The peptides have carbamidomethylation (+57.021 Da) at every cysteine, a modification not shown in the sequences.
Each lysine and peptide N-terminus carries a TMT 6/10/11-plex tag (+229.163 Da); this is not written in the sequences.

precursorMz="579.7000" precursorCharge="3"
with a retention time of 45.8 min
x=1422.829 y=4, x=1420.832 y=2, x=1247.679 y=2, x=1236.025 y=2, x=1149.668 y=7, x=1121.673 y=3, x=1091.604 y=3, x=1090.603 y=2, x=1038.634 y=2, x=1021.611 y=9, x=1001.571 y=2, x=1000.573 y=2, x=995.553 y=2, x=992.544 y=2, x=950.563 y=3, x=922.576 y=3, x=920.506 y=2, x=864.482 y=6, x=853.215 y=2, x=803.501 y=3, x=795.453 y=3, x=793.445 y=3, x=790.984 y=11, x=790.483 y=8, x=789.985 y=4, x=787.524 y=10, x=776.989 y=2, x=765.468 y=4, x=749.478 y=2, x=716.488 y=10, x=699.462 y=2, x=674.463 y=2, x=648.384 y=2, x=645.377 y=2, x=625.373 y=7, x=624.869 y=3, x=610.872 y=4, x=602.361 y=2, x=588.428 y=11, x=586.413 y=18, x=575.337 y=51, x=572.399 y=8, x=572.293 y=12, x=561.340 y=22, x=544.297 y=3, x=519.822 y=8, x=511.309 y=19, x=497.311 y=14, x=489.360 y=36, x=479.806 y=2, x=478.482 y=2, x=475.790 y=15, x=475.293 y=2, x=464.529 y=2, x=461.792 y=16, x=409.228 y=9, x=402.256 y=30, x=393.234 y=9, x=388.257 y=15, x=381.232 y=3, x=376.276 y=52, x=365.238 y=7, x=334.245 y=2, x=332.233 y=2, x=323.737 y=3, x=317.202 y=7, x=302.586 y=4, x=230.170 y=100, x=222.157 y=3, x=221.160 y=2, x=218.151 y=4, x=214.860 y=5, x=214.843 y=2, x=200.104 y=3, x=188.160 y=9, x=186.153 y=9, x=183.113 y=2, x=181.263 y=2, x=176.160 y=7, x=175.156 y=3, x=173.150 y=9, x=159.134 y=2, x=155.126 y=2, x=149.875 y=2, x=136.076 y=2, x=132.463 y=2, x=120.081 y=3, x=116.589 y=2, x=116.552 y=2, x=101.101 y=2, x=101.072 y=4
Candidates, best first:
* SKEFAQVIK 90%
Chemical formula: C72[13C]12H140N15[15N]3O20
Calculated mass: 1736.0805 Da
Intensity explained: 53%
Backbone bonds with an ion: 8 of 8
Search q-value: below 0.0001
Protein: Fumarate hydratase, mitochondrial (Fh, P97807)
Location: 219-227
Species: Mus musculus
Measured neutral mass: 1736.078 Da
Stretches of unproven order: none
Assigned peaks:
mz,ion
101.072,imm(Q)
120.081,imm(F)
230.170,intact tag
317.202,b(1)
376.276,y(1)
402.256,b(3)(2+)
475.790,b(4)(2+)
489.360,y(2)
511.309,b(5)(2+)
575.337,b(6)(2+)
588.428,y(3)
624.869,b(7)(2+)
674.463,b(2)
699.462,y(4)-17
716.488,y(4)
787.524,y(5)
803.501,b(3)
1021.611,b(5)
1121.673,a(6)
1149.668,b(6)

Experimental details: Organism(s): Mus musculus. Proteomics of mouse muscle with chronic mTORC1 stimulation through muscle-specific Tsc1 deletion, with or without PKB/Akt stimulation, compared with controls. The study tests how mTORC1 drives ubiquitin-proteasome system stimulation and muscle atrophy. Recorded for this sample: material: skeletal muscle. The enzyme used for digestion was trypsin. Mass spectrometer: Q Exactive HF.